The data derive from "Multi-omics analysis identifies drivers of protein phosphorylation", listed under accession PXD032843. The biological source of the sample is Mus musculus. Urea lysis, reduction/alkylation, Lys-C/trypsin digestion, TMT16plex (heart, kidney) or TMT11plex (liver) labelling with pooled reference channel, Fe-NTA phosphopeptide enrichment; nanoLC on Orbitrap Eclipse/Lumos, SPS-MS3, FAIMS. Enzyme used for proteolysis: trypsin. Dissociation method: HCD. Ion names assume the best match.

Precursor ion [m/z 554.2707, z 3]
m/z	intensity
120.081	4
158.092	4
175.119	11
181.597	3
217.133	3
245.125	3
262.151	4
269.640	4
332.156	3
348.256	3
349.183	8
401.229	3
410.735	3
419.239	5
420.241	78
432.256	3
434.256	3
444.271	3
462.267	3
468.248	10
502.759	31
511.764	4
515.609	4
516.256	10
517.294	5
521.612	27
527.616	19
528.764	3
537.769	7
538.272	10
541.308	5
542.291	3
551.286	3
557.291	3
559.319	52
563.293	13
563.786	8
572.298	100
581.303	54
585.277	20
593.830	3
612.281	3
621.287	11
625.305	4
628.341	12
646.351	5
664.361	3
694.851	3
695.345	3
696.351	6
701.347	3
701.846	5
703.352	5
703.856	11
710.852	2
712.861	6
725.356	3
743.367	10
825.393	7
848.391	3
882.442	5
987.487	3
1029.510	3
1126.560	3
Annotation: [(120.08, "F immonium"), (158.09, "y1-NH3"), (175.12, "y1"), (245.13, "y2-NH3"), (262.15, "y2"), (332.16, "y3-NH3"), (349.18, "y3"), (401.23, "internal PFR"), (410.74, "b4^2"), (420.24, "b1"), (462.27, "y4"), (468.25, "b5^2"), (502.76, "b6-H3PO4^2"), (516.26, "internal PFRD"), (517.29, "b2"), (521.61, "parent-H3PO4^3"), (541.31, "y5-H2O"), (542.29, "y5-NH3"), (551.29, "b7-H3PO4^2"), (559.32, "y5"), (572.30, "y10-H3PO4^2"), (612.28, "y10-H2O^2"), (621.29, "y10^2"), (628.34, "y6-H3PO4"), (646.35, "b3-H2O"), (664.36, "b3"), (743.37, "y7-H3PO4")]
First choice: [+304.2071]-DPFRDS[+79.9663]PLSSR, probability 0.99
Monoisotopic mass: 1659.7942 Da; Explained intensity: 63%; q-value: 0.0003; Protein: Heat shock protein beta-8 (Hspb8, Q9JK92); Protein positions: 19-29; Protein's organism: Mus musculus; Stretches of unproven order: none